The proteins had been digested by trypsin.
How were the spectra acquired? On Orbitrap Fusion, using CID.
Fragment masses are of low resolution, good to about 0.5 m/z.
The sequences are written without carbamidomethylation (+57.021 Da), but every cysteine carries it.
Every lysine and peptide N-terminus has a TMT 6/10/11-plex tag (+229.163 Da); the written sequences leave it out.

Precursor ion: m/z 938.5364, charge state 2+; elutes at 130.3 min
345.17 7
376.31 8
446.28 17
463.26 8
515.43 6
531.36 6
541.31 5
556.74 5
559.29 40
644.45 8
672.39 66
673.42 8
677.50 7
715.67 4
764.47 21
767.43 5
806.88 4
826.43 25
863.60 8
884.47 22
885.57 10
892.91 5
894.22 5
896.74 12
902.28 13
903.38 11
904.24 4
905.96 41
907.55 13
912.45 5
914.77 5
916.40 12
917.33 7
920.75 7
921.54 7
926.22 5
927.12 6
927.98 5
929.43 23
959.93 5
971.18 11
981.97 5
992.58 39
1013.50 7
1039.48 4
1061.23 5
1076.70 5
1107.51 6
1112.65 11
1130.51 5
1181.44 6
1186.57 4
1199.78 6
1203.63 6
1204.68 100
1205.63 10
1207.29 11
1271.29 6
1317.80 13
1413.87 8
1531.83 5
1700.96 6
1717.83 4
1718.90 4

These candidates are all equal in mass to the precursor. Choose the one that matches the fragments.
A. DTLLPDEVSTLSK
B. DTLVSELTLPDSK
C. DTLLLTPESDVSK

Result: A, DTLLPDEVSTLSK.

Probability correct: 0.99
Matched peaks:
345.17	b1
376.31	y1
446.28	b2
463.26	y2
531.36	a3
541.31	b3-H2O
559.29	b3
644.45	a4
672.39	b4
673.42	b4 13C
677.50	y4
764.47	y5
863.60	y6
884.47	b6
885.57	b6 13C
929.43	p-H2O++
992.58	y7
1013.50	b7
1107.51	y8
1112.65	b8
1199.78	b9
1204.68	y9
1205.63	y9 13C
1317.80	y10
1413.87	b11 or y11-NH3
1531.83	y12